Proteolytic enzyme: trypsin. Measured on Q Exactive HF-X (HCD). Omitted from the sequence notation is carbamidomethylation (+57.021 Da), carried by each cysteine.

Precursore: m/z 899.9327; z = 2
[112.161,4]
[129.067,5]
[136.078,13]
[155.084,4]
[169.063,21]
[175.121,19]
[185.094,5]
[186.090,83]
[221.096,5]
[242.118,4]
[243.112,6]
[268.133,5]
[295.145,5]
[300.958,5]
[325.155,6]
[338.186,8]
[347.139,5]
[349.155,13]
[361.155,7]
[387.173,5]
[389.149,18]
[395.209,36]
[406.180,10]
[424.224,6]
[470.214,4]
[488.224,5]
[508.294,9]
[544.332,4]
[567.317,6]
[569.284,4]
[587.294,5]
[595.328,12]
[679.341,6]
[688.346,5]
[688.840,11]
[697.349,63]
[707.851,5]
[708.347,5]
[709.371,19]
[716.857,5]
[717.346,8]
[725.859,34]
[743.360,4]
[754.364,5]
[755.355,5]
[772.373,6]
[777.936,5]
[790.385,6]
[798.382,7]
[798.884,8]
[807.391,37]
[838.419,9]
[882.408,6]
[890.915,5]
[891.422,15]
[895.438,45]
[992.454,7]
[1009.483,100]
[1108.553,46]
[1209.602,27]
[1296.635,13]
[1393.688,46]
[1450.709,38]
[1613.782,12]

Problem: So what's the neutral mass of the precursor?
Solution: A neutral mass of 1797.851 Da follows from (m/z − 1.00728) × 2.

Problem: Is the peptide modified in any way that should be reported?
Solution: No, nothing to report.

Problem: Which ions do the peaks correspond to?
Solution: y_1 at 175.121; y_2 at 338.186; y_3 at 395.209; y_4 at 508.294; y_5 at 595.328; y_6 at 709.371; y_7 at 838.419; y_8 at 895.438; y_9 at 1009.483; y_10 at 1108.553; y_11 at 1209.602; y_12 at 1296.635; y_13 at 1393.688; y_13 2+ at 697.349; y_14 at 1450.709; y_14 2+ at 725.859; y_15 at 1613.782; y_15 2+ at 807.391; b_2 at 186.090; b_3 at 349.155; b_4 at 406.180; b_8 at 790.385; y_9-NH3 at 992.454; y_13-H2O 2+ at 688.346; y_13-NH3 2+ at 688.840; y_14-H2O 2+ at 716.857; y_14-NH3 2+ at 717.346; y_15-H2O 2+ at 798.382; y_15-NH3 2+ at 798.884; b_2-NH3 at 169.063; b_4-NH3 at 389.149; b_8-H2O at 772.373; prec-NH3 2+ at 891.422; int GP at 155.084; int PS at 185.094; int YG at 221.096; int GPS at 242.118; Y immonium at 136.078

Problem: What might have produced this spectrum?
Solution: GQYGPSTVNGENSLGYR (secure)

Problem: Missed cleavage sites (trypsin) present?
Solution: None present.

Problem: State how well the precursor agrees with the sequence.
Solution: The calculated value is m/z 899.9214, and the resulting error is +12.6 ppm.

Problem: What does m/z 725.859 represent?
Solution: m/z 725.859, ion y_14 2+, the last 14 residues (GPSTVNGENSLGYR), charge 2+.

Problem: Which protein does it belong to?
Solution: Glucose-6-phosphate 1-dehydrogenase (zwf, A0AAW9JP76, Carnobacterium maltaromaticum), residues 288 to 304.